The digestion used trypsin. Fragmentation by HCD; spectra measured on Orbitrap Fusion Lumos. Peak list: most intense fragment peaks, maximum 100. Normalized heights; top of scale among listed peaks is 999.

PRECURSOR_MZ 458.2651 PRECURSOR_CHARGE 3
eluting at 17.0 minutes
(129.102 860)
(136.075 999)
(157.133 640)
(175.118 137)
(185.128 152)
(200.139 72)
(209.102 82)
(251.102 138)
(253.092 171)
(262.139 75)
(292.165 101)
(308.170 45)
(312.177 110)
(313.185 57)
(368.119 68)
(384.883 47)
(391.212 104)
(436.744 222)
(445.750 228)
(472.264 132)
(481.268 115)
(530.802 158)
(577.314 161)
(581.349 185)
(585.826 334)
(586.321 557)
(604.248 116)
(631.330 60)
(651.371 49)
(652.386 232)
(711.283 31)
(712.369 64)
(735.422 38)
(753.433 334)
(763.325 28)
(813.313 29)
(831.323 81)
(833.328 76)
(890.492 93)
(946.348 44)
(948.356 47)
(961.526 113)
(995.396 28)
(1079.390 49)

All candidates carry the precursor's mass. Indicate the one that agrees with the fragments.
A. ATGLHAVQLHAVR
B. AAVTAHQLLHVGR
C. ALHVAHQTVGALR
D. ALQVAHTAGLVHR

Result: D, ALQVAHTAGLVHR.

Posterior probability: 0.99
Peaks accounted for:
  175.118 y1
  312.177 y2
  581.349 y5
  652.386 y6
  753.433 y7
  890.492 y8
  445.750 y8²⁺
  961.526 y9
  481.268 y9²⁺
  530.802 y10²⁺
  651.371 y12²⁺
  185.128 b2
  313.185 b3
  735.422 y7-H2O
  436.744 y8-H2O²⁺
  472.264 y9-H2O²⁺
  585.826 y11-H2O²⁺
  586.321 y11-NH3²⁺
  157.133 a2
  209.102 internal AH
  308.170 internal VAH